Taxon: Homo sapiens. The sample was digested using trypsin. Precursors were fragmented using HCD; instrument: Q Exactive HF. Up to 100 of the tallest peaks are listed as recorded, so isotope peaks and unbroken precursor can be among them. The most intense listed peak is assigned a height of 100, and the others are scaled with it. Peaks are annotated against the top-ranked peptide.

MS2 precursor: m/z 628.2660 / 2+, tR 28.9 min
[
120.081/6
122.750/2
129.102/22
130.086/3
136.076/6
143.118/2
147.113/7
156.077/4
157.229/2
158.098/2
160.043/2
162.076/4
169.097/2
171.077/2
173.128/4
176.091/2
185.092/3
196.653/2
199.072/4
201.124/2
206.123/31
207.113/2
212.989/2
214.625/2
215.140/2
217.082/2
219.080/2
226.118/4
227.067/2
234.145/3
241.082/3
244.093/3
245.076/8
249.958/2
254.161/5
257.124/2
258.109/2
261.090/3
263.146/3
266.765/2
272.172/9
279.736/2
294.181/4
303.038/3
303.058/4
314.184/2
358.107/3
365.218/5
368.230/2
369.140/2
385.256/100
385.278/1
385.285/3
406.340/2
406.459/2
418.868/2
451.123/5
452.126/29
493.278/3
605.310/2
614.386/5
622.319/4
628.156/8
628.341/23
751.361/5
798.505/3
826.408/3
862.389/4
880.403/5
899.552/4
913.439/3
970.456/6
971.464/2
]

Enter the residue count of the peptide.
Its length is 10 residues.

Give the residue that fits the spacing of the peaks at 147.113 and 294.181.
The step is 147.068; phenylalanine (F) has residue mass 147.068 and matches it.

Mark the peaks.
m/z 147.113: y1
m/z 294.181: y2
m/z 365.218: y3
m/z 493.278: y4
m/z 622.319: y5
m/z 751.361: y6
m/z 880.403: y7
m/z 245.076: b2
m/z 129.102: y1-H2O
m/z 130.086: y1-NH3
m/z 862.389: y7-H2O
m/z 227.067: b2-H2O
m/z 358.107: b3-H2O
m/z 217.082: a2
m/z 120.081: Imm-F

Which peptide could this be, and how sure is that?
1. EDMEEEQAFK [99%]

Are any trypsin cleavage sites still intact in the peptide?
No, none.

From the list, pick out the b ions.
b2.

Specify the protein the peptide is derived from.
Heterogeneous nuclear ribonucleoprotein K (HNRNPK, P61978), residues 25 to 34.

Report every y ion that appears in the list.
y1, y2, y3, y4, y5, y6 and y7.